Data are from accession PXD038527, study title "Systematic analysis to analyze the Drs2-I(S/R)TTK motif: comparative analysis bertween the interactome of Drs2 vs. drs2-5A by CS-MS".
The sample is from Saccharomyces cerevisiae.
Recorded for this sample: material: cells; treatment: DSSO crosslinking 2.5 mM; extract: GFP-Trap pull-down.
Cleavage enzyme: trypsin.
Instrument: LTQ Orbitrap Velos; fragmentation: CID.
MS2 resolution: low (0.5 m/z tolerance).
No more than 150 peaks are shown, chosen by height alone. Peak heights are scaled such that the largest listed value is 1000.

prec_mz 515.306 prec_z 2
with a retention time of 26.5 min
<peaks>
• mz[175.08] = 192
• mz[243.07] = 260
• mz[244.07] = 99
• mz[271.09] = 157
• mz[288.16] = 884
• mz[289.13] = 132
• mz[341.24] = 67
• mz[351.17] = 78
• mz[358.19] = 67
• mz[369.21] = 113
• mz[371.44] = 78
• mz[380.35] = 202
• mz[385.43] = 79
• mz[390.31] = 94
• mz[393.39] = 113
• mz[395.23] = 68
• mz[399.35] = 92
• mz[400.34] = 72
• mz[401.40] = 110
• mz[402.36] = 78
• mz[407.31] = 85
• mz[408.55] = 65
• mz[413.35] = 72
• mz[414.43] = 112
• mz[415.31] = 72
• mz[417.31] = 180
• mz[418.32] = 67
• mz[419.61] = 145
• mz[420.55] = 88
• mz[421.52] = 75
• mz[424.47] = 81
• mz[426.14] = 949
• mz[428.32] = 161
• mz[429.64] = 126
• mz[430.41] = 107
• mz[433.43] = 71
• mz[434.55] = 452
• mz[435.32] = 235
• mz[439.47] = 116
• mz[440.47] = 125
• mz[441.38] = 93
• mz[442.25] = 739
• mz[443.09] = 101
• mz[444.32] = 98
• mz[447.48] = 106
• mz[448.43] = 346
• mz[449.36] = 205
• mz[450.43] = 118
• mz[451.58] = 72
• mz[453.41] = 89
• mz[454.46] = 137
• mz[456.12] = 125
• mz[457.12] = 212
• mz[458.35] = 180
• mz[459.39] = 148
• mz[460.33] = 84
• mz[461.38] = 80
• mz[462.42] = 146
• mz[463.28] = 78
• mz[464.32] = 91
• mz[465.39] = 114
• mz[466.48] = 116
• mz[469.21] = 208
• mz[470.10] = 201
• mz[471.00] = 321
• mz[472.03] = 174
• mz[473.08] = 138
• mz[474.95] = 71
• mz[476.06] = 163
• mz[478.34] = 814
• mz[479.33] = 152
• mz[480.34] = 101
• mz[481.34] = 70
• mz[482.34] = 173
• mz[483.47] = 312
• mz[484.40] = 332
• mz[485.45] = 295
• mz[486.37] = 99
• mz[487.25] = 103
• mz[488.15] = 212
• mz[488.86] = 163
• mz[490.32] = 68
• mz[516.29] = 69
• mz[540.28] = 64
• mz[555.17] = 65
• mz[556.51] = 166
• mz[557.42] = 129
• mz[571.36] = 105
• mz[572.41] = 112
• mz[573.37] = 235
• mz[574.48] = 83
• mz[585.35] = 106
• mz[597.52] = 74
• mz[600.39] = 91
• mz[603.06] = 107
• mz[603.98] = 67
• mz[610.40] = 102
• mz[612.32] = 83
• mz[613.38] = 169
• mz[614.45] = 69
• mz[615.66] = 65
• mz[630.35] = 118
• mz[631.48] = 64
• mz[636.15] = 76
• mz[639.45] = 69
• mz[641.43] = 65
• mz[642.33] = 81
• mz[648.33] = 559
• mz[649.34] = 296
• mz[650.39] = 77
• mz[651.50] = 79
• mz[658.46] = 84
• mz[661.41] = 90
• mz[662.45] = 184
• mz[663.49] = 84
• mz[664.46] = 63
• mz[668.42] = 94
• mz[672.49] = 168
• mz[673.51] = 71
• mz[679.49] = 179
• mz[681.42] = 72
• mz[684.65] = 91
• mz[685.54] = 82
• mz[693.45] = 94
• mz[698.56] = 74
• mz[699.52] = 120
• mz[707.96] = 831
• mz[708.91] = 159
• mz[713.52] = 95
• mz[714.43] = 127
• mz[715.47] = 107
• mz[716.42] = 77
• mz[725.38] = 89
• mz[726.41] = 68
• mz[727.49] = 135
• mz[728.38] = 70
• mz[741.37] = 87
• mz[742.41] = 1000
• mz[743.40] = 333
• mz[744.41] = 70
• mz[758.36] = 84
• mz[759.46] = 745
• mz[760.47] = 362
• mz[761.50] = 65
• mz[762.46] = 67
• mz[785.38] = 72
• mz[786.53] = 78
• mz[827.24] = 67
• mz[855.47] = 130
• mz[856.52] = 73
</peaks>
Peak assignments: y1 at 175.08; y2 at 288.16; b4-18 at 341.24; y3 at 401.40; b6 at 572.41; b8 at 742.41; b8 M+1 at 743.40; y7 at 758.36; b9 at 855.47; b9 M+1 at 856.52
Assignment: TLGSNVGILR
Assignment confidence: high
Also possible: EIKNKEIR - very low
Different peptides fit this precursor.
Modified residues: none | Chemical formula: C44H80N14O14 | Calculated monoisotopic mass: 1028.5978 Da | Matched intensity: 12% | Stretches of unproven order: T1-G3, S4-V6